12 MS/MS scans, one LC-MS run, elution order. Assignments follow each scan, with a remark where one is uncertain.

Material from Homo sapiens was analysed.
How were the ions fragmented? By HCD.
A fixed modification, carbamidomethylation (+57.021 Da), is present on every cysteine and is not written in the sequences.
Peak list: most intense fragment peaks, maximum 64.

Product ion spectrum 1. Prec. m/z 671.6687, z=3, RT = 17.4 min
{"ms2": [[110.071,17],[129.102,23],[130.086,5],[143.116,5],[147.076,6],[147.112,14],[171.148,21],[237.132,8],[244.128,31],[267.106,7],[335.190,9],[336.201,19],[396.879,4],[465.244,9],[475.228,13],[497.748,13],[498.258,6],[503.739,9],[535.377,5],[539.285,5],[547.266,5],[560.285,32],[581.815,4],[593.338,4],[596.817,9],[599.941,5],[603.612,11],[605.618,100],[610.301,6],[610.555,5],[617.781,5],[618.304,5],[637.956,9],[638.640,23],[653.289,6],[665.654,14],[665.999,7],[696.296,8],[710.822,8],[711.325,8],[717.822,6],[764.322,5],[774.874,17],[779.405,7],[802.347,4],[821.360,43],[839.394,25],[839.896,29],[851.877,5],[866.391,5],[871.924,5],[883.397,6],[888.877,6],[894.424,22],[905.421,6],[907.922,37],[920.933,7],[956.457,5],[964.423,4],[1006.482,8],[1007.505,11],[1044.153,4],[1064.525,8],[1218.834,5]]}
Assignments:
mz,ion
110.071,imm H
129.102,y1-H2O
130.086,y1-NH3
147.112,y1
171.148,a2
237.132,VH internal
267.106,HE internal
335.190,y3
336.201,b3
465.244,b4
475.228,y9++
503.739,y10++
560.285,y11++
593.338,b5
596.817,b11++
605.618,y17+++
638.640,y18+++
665.654,precursor-H2O+++
710.822,y14++
711.325,y14++ iso1
774.874,y15++
779.405,b7
821.360,y8
839.394,y16++
839.896,b16++
894.424,b8
907.922,y17++
1006.482,y10
1007.505,b9
1064.525,b10
Putative peptide: VVHEKADDLGKGGNEESTK
Confidence: high
Calculated monoisotopic mass: 2011.9811 Da
Bonds covered: 12 of 18
Protein match: Superoxide dismutase [Cu-Zn] (SOD1, P00441)

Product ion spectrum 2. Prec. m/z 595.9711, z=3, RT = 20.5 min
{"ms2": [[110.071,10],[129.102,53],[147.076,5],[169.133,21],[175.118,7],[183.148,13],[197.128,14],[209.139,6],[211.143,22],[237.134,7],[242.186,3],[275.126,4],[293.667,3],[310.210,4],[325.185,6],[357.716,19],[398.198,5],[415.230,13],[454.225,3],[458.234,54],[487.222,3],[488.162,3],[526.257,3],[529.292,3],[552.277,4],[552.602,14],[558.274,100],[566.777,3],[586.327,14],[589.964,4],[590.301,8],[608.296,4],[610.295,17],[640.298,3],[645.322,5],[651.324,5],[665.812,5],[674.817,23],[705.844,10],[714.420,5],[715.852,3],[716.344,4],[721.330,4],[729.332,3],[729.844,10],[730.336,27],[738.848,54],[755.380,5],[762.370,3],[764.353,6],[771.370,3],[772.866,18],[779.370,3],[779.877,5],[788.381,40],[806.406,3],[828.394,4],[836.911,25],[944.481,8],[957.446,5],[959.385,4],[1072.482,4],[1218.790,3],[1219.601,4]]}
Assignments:
mz,ion
169.133,PV-CO internal
175.118,y1
183.148,a2
197.128,PV internal
211.143,b2
293.667,y5++
310.210,b3
325.185,PVQ internal
357.716,y6++
415.230,y7++
454.225,PVQE internal
458.234,y4
558.274,y10-NH3++
566.777,y10++
586.327,y5
589.964,precursor-H2O+++
590.301,precursor-NH3+++
610.295,y11++
665.812,y12-H2O++
674.817,y12++
714.420,y6
729.844,y13-H2O++
730.336,y13-NH3++
738.848,y13++
779.370,y14-H2O++
779.877,y14-NH3++
788.381,y14++
806.406,b15++
828.394,y15-NH3++
836.911,y15++
944.481,y8
957.446,b9
1072.482,b10
1219.601,y11
Putative peptide: LPVQESSTDDKKPGER
Confidence: high
Calculated monoisotopic mass: 1784.8905 Da
Bonds covered: 12 of 15
Protein match: Signal peptidase complex subunit 1 (SPCS1, Q9Y6A9)

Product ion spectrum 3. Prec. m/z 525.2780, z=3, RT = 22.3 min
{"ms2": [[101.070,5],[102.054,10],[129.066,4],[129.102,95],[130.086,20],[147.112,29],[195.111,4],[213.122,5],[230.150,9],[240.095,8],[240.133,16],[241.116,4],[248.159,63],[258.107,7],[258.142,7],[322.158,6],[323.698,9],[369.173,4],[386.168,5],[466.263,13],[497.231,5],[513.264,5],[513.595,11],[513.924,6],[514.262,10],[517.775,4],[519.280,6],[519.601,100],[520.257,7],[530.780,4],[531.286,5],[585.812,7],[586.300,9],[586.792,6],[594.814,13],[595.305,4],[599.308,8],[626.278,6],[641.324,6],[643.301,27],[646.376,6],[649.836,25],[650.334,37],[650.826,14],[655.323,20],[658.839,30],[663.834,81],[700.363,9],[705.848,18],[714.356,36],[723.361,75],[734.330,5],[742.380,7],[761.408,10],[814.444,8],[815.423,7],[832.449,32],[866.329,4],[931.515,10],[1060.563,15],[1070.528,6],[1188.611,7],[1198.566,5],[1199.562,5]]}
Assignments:
mz,ion
101.070,imm Q
102.054,imm E
129.102,y1-H2O
130.086,y1-NH3
147.112,y1
230.150,a2
240.095,EQ-H2O internal
240.133,b2-H2O
241.116,b2-NH3
248.159,y2
258.107,EQ internal
258.142,b2
322.158,b5++
323.698,y5++
369.173,b3-NH3
386.168,EQQ internal
466.263,y8++
497.231,b4-NH3
514.262,b4
519.280,precursor-H2O+++
519.601,precursor-NH3+++
530.780,y9++
531.286,y9++ iso1
585.812,y10-H2O++
586.300,y10-NH3++
594.814,y10++
599.308,b10++
626.278,b5-NH3
643.301,b5
646.376,y5
649.836,y11-H2O++
650.334,y11-NH3++
655.323,b11-NH3++
658.839,y11++
663.834,b11++
705.848,b12-NH3++
714.356,b12++
723.361,y12++
742.380,b6
761.408,y6
814.444,y7-H2O
815.423,y7-NH3
832.449,y7
931.515,y8
1060.563,y9
1188.611,y10
Putative peptide: KEQQEVADRLETK
Confidence: high
Calculated monoisotopic mass: 1572.8107 Da
Bonds covered: 11 of 12
Protein match: Serine hydrolase RBBP9 (RBBP9, O75884)

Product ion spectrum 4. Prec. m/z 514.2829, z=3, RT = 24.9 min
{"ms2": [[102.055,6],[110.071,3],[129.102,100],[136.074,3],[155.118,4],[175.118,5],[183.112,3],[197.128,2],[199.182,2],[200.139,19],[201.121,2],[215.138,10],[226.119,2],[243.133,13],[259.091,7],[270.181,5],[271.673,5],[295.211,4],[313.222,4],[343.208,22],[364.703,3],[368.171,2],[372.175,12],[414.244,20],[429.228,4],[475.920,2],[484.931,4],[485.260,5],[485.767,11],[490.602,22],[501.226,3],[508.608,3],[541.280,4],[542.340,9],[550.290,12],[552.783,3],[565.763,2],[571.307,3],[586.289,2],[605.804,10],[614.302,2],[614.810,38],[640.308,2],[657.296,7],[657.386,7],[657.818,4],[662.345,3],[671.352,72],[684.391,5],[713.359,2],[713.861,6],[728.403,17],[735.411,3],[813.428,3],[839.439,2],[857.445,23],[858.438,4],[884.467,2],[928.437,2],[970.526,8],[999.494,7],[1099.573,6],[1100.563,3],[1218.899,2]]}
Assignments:
mz,ion
102.055,imm E
175.118,y1
183.112,b2-NH3
200.139,b2
215.138,LE-CO internal
243.133,LE internal
259.091,EE internal
271.673,y5++
295.211,b3-H2O
313.222,b3
343.208,y3
364.703,y7++
372.175,LEE internal
414.244,y4
429.228,y8++
485.260,LEEI internal
485.767,y9++
490.602,y13+++
508.608,precursor-NH3+++
541.280,y10-H2O++
542.340,y5
550.290,y10++
571.307,b5
605.804,y11-H2O++
614.810,y11++
662.345,y12-H2O++
671.352,y12++
684.391,b6
728.403,y7
813.428,b7
839.439,y8-H2O
857.445,y8
884.467,b8
970.526,y9
999.494,b9
1099.573,y10
Putative peptide: AKLEEIEADKAPAR
Confidence: high
Calculated monoisotopic mass: 1539.8257 Da
Bonds covered: 12 of 13
Protein match: ATP-binding cassette sub-family F member 3 (ABCF3, Q9NUQ8)

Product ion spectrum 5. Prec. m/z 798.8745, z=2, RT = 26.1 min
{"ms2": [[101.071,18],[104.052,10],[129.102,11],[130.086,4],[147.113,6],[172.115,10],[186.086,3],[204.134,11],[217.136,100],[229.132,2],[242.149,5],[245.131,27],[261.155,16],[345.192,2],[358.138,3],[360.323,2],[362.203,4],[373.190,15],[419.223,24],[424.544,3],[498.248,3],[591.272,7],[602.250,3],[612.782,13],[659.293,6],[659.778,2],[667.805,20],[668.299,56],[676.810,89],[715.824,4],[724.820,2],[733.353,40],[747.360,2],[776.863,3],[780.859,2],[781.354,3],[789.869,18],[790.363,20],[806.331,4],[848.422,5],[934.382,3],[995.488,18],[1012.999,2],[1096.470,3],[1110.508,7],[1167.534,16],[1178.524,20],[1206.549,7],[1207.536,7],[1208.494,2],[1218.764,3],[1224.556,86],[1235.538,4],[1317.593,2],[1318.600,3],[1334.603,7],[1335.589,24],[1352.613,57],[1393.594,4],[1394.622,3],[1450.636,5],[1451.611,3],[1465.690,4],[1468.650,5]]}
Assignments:
mz,ion
101.071,imm Q
104.052,imm M
129.102,y1-H2O
130.086,y1-NH3
147.113,y1
186.086,QG internal
204.134,y2
217.136,a2
242.149,IQ internal
245.131,b2
261.155,y3
345.192,a3
362.203,y4
373.190,b3
419.223,y5
498.248,y10++
591.272,y7
612.782,y13++
667.805,y14-H2O++
668.299,y14-NH3++
676.810,y14++
733.353,y15++
789.869,precursor-H2O++
790.363,precursor-NH3++
848.422,y9
995.488,y10
1110.508,y11
1167.534,y12
1178.524,b11
1206.549,y13-H2O
1207.536,y13-NH3
1224.556,y13
1235.538,b12
1334.603,y14-H2O
1335.589,y14-NH3
1352.613,y14
1450.636,b15
1465.690,y15
Putative peptide: MIQGGDFTRGDGTGGK
Confidence: high
Calculated monoisotopic mass: 1595.7362 Da
Bonds covered: 13 of 15
Protein match: Peptidyl-prolyl cis-trans isomerase B (PPIB, P23284)

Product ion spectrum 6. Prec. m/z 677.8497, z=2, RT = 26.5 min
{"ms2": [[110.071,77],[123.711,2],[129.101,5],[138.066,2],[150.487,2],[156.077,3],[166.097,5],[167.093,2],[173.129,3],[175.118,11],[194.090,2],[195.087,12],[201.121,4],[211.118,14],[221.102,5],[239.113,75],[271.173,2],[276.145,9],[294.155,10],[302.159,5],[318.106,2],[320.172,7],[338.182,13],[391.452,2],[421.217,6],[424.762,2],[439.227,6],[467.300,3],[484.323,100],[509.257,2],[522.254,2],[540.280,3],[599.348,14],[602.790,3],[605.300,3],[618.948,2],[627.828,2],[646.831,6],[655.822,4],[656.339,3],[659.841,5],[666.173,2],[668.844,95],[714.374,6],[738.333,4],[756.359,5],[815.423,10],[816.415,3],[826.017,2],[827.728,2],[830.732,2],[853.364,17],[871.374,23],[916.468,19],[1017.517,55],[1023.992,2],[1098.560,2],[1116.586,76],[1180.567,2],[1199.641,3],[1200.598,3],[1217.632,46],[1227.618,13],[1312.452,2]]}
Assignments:
mz,ion
110.071,imm H
173.129,TV-CO internal
175.118,y1
201.121,TV internal
211.118,a2
221.102,b2-H2O
239.113,b2
271.173,y2-NH3
320.172,b3-H2O
338.182,b3
421.217,b4-H2O
439.227,b4
467.300,y4-NH3
484.323,y4
509.257,y9++
540.280,b5
599.348,y5
668.844,precursor-H2O++
714.374,y6
738.333,b7-H2O
815.423,y7
853.364,b8-H2O
871.374,b8
916.468,y8
1017.517,y9
1116.586,y10
1180.567,b11
1200.598,y11-NH3
1217.632,y11
Putative peptide: HTVTTTDDPVIR
Confidence: high
Calculated monoisotopic mass: 1353.6888 Da
Bonds covered: 9 of 11
Protein match: Eukaryotic translation initiation factor 3 subunit D (EIF3D, O15371)

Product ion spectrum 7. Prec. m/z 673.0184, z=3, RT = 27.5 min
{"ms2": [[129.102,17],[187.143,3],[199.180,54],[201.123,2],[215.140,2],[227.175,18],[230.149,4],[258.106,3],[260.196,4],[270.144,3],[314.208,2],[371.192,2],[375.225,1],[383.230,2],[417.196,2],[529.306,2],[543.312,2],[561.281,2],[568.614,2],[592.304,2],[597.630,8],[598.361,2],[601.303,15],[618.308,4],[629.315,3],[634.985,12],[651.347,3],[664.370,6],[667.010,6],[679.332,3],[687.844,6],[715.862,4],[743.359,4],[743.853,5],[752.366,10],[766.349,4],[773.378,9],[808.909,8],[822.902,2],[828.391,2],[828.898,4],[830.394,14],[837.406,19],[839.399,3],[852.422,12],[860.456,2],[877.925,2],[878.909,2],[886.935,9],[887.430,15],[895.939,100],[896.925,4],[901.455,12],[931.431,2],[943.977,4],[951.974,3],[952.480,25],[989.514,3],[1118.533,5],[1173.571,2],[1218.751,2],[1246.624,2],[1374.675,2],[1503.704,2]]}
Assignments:
mz,ion
199.180,a2
201.123,IS internal
227.175,b2
258.106,EQ internal
260.196,y2
314.208,b3
371.192,IEQ internal
375.225,y3
383.230,b4-H2O
417.196,SSIE internal
561.281,y5
597.630,y16+++
618.308,y6
667.010,precursor-H2O+++
679.332,y12-NH3++
687.844,y12++
743.359,y13-H2O++
743.853,y13-NH3++
752.366,y13++
808.909,y14++
852.422,y15++
886.935,y16-H2O++
887.430,y16-NH3++
895.939,y16++
943.977,y17-NH3++
952.480,y17++
1118.533,y10
1246.624,y11
1374.675,y12
Putative peptide: IISSIEQKEENKGGEDKL
Confidence: high
Calculated monoisotopic mass: 2016.0375 Da
Bonds covered: 12 of 17
Protein match: 14-3-3 protein epsilon (YWHAE, P62258)

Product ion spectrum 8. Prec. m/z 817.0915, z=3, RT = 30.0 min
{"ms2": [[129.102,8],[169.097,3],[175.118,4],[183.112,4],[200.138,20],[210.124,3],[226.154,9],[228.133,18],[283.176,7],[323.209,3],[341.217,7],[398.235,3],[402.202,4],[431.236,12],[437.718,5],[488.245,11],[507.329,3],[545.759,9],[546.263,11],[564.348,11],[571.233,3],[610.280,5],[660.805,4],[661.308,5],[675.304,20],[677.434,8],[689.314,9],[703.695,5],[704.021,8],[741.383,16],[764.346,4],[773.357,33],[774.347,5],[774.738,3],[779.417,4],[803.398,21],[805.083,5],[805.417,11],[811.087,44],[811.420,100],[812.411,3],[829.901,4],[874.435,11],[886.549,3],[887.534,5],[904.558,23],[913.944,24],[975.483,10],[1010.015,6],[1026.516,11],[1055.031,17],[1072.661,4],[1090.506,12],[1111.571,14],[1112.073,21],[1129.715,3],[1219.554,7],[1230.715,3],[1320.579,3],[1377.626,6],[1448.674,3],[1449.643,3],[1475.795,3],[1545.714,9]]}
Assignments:
mz,ion
169.097,PA internal
175.118,y1
200.138,a2
210.124,b2-H2O
226.154,PK internal
228.133,b2
283.176,GPK internal
323.209,b3-H2O
341.217,b3
398.235,b4
402.202,y7++
431.236,y4
437.718,y8++
488.245,y9++
507.329,PKPAL internal
545.759,y10++
546.263,y5
571.233,PAGTED internal
610.280,y11++
660.805,y12++
661.308,y12++ iso1
675.304,y6
689.314,y13++
741.383,y22+++
764.346,y15-H2O++
773.357,y15++
779.417,b16-H2O++
803.398,y7
811.087,precursor-H2O+++
811.420,precursor-NH3+++
829.901,y16++
874.435,y8
886.549,b9-H2O
887.534,b9-NH3
904.558,b9
913.944,y18++
975.483,y9
1010.015,b20++
1026.516,y20++
1055.031,y21++
1090.506,y10
1111.571,y22++
1112.073,y22++ iso1
1219.554,y11
1230.715,b13
1377.626,y13
1545.714,y15
Putative peptide: QVLGPKPALPAGTEDTAKEDAANR
Confidence: high
Calculated monoisotopic mass: 2448.2609 Da
Bonds covered: 17 of 23
Protein match: Gelsolin (GSN, P06396)

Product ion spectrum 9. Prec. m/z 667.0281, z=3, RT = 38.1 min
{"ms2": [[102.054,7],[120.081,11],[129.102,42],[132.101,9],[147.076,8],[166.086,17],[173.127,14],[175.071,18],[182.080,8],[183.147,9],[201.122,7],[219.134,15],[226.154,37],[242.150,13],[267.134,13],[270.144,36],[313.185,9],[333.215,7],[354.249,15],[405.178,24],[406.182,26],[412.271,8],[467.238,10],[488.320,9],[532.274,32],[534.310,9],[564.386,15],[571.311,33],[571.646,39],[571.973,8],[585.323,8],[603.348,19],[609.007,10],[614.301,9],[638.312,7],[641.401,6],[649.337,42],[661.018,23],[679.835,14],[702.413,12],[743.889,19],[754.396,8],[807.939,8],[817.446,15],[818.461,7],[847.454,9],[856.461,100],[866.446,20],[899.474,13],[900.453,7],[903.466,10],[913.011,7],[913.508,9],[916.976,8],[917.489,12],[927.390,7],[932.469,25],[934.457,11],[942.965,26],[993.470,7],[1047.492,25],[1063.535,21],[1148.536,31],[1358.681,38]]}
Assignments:
mz,ion
132.101,y1
147.076,a2
175.071,b2
201.122,y2-H2O
219.134,y2
226.154,PK internal
270.144,b3-H2O
354.249,PKK internal
488.320,y4
534.310,b10++
564.386,PKKPI internal
571.311,y15+++
571.646,y15+++ iso1
603.348,y5
609.007,y16+++
641.401,b6
649.337,b12++
661.018,precursor-H2O+++
679.835,y12++
702.413,y6
743.889,y13++
807.939,y14++
817.446,y7
847.454,y15-H2O++
856.461,y15++
913.011,y16++
913.508,y16++ iso1
932.469,y8
1047.492,y9
1148.536,y10
1358.681,y12
Putative peptide: SSLPKKPITDDDVDRISL
Confidence: high
Calculated monoisotopic mass: 1998.0633 Da
Bonds covered: 14 of 17
Protein match: Coatomer subunit beta (COPB1, P53618)

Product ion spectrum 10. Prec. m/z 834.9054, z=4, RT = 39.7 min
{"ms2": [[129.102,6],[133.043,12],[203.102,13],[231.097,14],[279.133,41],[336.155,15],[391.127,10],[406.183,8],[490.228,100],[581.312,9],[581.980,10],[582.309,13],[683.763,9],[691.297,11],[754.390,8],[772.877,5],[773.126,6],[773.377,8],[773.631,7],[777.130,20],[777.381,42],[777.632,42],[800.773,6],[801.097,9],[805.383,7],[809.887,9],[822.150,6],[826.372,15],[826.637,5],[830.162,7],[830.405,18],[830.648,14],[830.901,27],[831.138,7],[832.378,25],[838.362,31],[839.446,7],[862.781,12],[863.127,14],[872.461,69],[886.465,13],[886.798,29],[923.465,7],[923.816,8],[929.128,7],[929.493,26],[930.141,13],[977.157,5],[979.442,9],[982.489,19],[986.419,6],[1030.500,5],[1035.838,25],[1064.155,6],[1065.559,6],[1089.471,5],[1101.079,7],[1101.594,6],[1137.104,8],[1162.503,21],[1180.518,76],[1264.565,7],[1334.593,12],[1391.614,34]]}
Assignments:
mz,ion
129.102,y1-H2O
133.043,imm C(cam)
203.102,a2
231.097,b2
391.127,b3
581.312,y11++
581.980,y16+++
582.309,y16+++ iso1
683.763,b12++
777.130,y28++++
777.381,y28++++ iso1
777.632,y28++++ iso2
800.773,y22+++
830.405,precursor-NH3++++
862.781,y24+++
872.461,y16++
886.465,y25+++
886.798,y25+++ iso1
982.489,y27+++
1035.838,y28+++
1065.559,y19++
1101.079,y20++
Putative peptide: TECCQAADKAACLLPKLDELRDEGKASSAK isolated at M+1
Confidence: fairly high
Calculated monoisotopic mass: 3334.5956 Da
Bonds covered: 10 of 29
Protein match: Albumin (ALB, P02768)

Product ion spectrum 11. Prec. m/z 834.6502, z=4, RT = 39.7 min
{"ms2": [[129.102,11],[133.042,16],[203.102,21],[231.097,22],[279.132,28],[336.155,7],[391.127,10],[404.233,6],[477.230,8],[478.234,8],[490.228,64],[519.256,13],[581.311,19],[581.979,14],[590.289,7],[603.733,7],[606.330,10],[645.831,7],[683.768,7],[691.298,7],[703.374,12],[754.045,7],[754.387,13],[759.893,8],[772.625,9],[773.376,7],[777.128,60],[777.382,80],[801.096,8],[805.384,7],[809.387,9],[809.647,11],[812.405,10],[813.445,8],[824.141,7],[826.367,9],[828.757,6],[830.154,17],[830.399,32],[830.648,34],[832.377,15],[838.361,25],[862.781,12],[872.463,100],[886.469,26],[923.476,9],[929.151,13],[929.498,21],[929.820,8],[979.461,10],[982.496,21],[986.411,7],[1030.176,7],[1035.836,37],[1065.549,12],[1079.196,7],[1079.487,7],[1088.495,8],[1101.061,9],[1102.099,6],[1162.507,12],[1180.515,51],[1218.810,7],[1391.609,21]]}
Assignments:
mz,ion
129.102,y1-H2O
133.042,imm C(cam)
203.102,a2
231.097,b2
391.127,b3
581.311,y11++
581.979,y16+++
645.831,y12++
683.768,b12++
759.893,y14++
777.128,y28++++
777.382,y28++++ iso1
809.387,y29++++
830.154,precursor-H2O++++
830.399,precursor-NH3++++
830.648,precursor-NH3++++ iso1
862.781,y24+++
872.463,y16++
886.469,y25+++
929.151,y26+++
982.496,y27+++
1035.836,y28+++
1065.549,y19++
1079.487,b19-NH3++
Putative peptide: TECCQAADKAACLLPKLDELRDEGKASSAK
Confidence: fairly high
Calculated monoisotopic mass: 3334.5956 Da
Bonds covered: 12 of 29
Protein match: Albumin (ALB, P02768)

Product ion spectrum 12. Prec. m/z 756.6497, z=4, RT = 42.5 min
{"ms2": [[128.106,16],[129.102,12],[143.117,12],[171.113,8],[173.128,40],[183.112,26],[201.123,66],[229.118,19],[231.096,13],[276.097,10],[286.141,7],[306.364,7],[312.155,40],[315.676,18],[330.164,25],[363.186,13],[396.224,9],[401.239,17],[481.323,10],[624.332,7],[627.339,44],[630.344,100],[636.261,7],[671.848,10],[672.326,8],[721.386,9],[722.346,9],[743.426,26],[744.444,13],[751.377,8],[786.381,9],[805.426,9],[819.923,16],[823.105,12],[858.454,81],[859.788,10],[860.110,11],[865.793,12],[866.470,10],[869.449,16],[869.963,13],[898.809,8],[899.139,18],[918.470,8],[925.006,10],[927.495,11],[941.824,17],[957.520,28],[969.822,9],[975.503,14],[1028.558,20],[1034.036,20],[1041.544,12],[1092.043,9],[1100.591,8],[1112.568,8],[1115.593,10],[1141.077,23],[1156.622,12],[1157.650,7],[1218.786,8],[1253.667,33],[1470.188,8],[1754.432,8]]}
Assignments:
mz,ion
129.102,y1-H2O
143.117,LG-CO internal
171.113,LG internal
173.128,a2
183.112,b2-H2O
201.123,b2
229.118,EV internal
231.096,TE internal
312.155,b3-H2O
315.676,y6++
330.164,b3
363.186,y3
396.224,PGAAV internal
627.339,y13++
630.344,y6
743.426,y7
858.454,y8
865.793,y27+++
898.809,y28+++
899.139,y28+++ iso1
941.824,y29+++
957.520,y9
975.503,y30+++
1028.558,y10
1034.036,b22++
1141.077,b24++
1156.622,y12
1253.667,y13
Putative peptide: VTEVEN[+0.9840]GGSLGSKKGVNLPGAAVDLPAVSEK
Confidence: low
Runners-up: VTEVENGGSLGSKKGVN[+0.9840]LPGAAVDLPAVSEK (low)
The peaks do not settle the modification site.
Protein match: Pyruvate kinase PKM (PKM, P14618)